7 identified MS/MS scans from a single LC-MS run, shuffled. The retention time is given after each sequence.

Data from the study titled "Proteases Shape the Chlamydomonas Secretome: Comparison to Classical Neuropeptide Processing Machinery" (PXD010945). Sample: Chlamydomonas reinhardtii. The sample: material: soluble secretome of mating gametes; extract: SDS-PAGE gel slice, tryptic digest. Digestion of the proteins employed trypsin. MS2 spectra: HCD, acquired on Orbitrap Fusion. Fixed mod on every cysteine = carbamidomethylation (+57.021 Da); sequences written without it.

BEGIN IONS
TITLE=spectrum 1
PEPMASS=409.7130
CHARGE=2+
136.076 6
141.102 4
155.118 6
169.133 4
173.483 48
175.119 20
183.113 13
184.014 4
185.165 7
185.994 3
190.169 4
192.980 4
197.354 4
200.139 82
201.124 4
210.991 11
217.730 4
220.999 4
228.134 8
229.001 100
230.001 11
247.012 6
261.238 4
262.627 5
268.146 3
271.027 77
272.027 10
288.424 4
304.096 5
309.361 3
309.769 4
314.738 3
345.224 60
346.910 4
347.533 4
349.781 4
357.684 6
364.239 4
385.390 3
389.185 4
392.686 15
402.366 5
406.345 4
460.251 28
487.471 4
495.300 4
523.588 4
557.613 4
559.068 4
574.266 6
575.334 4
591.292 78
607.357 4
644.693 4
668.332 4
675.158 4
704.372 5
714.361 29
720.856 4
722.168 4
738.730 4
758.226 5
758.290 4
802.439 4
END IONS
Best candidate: NLMDGLR
Confidence in the match: very high, 99%
Alternatives: n/a
Peak labels:
mz,ion
175.119,y1
200.139,a2
228.134,b2
304.096,internal-MDG
345.224,y3
460.251,y4
574.266,y5-NH3
591.292,y5
704.372,y6
Retention time: 63.4 min

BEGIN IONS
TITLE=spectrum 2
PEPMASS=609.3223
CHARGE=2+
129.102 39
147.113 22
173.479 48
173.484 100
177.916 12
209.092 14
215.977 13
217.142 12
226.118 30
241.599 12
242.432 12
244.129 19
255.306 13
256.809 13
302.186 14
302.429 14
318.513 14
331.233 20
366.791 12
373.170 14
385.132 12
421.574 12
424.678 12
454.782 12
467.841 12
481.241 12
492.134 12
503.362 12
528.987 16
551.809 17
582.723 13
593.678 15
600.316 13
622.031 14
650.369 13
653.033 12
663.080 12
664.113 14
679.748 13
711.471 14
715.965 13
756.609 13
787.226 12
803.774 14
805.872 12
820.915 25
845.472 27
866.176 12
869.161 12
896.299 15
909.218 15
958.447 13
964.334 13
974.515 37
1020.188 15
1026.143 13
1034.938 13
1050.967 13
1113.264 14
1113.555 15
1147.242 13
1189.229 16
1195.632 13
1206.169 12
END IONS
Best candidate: DKETNAEVAIK
Confidence in the match: very high, 99%
Alternatives: n/a
Peak labels:
mz,ion
129.102,y1-H2O
147.113,y1
226.118,b2-H2O
244.129,b2
331.233,y3
373.170,b3
551.809,y10++
600.316,prec-H2O++
845.472,y8
958.447,b9
974.515,y9
Retention time: 30.7 min

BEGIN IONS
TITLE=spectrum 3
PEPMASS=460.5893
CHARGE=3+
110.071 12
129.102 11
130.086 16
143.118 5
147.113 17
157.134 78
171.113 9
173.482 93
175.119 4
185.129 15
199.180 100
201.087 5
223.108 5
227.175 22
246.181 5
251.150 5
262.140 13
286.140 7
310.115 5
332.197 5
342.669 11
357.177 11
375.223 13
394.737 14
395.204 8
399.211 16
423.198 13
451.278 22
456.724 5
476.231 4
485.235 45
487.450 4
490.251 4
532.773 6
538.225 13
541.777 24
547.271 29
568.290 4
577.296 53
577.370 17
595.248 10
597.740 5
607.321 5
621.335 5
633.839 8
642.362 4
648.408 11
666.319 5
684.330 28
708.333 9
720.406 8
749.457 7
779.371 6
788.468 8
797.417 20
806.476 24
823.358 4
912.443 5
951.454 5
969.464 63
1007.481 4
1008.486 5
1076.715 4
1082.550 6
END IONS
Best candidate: IIAIGDLHGDLDK
Confidence in the match: very high, 99%
Alternatives: n/a
Peak labels:
mz,ion
110.071,imm(H)
129.102,y1-H2O
130.086,y1-NH3
143.118,internal-IG-CO
147.113,y1
157.134,internal-IA-CO
171.113,internal-IG
185.129,internal-IA
199.180,a2
227.175,b2
251.150,internal-LH
262.140,y2
286.140,internal-IGD
310.115,internal-HGD
342.669,y6++
357.177,internal-AIGD
375.223,y3
399.211,y7++
423.198,internal-GDLH
456.724,y8++
476.231,y9-H2O++
485.235,y9++
490.251,y4
532.773,y10-H2O++
541.777,y10++
547.271,y5
568.290,y11-H2O++
577.296,y11++
633.839,y12++
666.319,y6-H2O
684.330,y6
797.417,y7
912.443,y8
951.454,y9-H2O
969.464,y9
1082.550,y10
Retention time: 78.4 min

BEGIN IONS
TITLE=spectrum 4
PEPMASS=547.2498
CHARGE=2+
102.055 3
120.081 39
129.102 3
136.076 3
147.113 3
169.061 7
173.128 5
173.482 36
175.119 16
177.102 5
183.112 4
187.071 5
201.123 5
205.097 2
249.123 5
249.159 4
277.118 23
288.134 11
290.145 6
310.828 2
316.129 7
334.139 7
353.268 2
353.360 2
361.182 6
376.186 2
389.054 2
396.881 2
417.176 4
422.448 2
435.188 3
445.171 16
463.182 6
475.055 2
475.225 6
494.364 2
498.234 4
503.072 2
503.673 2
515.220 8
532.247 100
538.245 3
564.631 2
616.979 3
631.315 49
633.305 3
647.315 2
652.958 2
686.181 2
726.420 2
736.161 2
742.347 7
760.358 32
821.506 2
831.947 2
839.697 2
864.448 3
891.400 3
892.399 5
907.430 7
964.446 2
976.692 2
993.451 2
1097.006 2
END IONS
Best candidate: EGFEVGNADR
Confidence in the match: very high, 99%
Alternatives: n/a
Peak labels:
mz,ion
102.055,a1
120.081,imm(F)
169.061,b2-H2O
175.119,y1
177.102,internal-GF-CO
187.071,b2
205.097,internal-GF
249.123,internal-FE-CO
277.118,internal-FE
290.145,y2
316.129,b3-H2O
334.139,b3
361.182,y3
376.186,internal-FEV
435.188,a4
445.171,b4-H2O
463.182,b4
475.225,y4
515.220,y5-NH3
532.247,y5
538.245,prec-H2O++
631.315,y6
742.347,y7-H2O
760.358,y7
907.430,y8
964.446,y9
Retention time: 44.5 min

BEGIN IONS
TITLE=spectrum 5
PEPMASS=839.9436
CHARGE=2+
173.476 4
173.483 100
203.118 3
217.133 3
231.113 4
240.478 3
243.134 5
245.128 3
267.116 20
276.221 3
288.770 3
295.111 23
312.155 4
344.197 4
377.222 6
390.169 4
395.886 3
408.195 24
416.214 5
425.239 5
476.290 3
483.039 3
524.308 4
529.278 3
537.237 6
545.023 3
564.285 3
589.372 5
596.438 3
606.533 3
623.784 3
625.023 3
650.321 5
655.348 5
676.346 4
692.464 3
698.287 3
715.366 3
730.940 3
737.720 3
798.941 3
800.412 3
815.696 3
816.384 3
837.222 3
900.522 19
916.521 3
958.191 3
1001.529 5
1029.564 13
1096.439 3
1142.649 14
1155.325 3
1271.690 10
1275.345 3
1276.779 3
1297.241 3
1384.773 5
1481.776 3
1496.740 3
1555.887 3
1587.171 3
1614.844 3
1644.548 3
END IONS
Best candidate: M(ox)FLELEPVDIVMVK
Confidence in the match: very high, 99%
Alternatives: n/a
Peak labels:
mz,ion
231.113,b2-CH4SO
267.116,a2
295.111,b2
312.155,internal-PVD
344.197,b3-CH4SO
377.222,y3
408.195,b3
425.239,internal-PVDI
476.290,y4
524.308,internal-PVDIV
537.237,b4
589.372,y5
650.321,b5
655.348,internal-PVDIVM
715.366,b6-CH4SO
900.522,y8
1029.564,y9
1142.649,y10
1271.690,y11
1384.773,y12
Retention time: 115.6 min

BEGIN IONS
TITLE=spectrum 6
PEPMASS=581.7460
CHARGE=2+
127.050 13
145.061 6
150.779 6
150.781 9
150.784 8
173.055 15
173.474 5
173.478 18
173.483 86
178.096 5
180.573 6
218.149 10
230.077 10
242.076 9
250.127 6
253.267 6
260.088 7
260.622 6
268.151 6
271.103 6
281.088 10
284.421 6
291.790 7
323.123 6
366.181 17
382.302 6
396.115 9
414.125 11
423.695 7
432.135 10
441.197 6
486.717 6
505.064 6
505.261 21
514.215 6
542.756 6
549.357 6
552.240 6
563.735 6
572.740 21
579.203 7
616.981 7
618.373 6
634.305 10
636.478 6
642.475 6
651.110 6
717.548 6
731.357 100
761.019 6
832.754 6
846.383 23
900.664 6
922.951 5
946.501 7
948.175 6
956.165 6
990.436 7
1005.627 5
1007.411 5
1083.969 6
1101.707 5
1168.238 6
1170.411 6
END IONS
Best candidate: GDGSDPESAEAK
Confidence in the match: very high, 99%
Alternatives: n/a
Peak labels:
mz,ion
145.061,a2
173.055,b2
218.149,y2
230.077,b3
242.076,internal-DGS-H2O
260.088,internal-DGS
366.181,y7++
414.125,b5-H2O
423.695,y8++
432.135,b5
486.717,y10-H2O++
505.261,y5
514.215,internal-PESAE
572.740,prec-H2O++
634.305,y6
731.357,y7
846.383,y8
990.436,y10
Retention time: 13.6 min

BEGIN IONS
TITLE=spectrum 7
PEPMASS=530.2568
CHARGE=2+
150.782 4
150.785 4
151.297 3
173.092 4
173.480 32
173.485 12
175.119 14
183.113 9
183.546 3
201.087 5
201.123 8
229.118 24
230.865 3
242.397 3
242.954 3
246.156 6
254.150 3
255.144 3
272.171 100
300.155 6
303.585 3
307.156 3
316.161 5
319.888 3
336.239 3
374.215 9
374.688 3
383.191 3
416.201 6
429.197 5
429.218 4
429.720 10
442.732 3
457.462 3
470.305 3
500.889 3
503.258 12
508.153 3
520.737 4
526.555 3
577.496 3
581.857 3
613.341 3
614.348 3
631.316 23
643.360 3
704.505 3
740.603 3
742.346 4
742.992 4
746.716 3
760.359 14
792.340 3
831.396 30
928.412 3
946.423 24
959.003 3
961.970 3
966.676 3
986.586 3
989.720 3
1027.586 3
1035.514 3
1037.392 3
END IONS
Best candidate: LDAEQEQAR
Confidence in the match: very high, 99%
Alternatives: n/a
Peak labels:
mz,ion
173.092,internal-AE-CO
175.119,y1
201.087,internal-AE
201.123,a2
229.118,b2
246.156,y2
300.155,b3
307.156,y5-H2O++
316.161,y5++
374.215,y3
416.201,y7++
429.197,b4
503.258,y4
631.316,y5
742.346,y6-H2O
760.359,y6
831.396,y7
928.412,y8-H2O
946.423,y8
Retention time: 17.7 min